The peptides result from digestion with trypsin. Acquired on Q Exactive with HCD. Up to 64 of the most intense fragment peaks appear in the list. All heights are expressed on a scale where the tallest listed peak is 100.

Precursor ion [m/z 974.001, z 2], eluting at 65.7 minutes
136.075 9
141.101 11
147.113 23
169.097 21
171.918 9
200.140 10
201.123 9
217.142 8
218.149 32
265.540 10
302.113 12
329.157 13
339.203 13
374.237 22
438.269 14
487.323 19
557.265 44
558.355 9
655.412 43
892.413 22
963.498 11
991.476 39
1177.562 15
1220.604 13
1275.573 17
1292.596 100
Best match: RGDIDATYVWDPALGVAK (confidence 99%)
Monoisotopic mass: 1945.9898 Da
Share of listed intensity explained: 91%
Order not fixed by the main ion series: R1-D3, I4-D5, A6-Y8, G15-V16
Fragment annotation:
ion	m/z
y1+	147.11
y2+	218.15
y4+	374.24
y5+	487.32
y6+	558.36
y7+	655.41
b3+	329.16
b5+	557.27
b8+	892.41
b9+	991.48
b10+	1177.56
b11+	1292.60
y2-H2O+	200.14
y2-NH3+	201.12
b11-NH3+	1275.57
int(PA-CO)	141.10
int(PA)	169.10
int(WD)	302.11
int(PALG)	339.20
int(PALGV)	438.27
imm. Y	136.08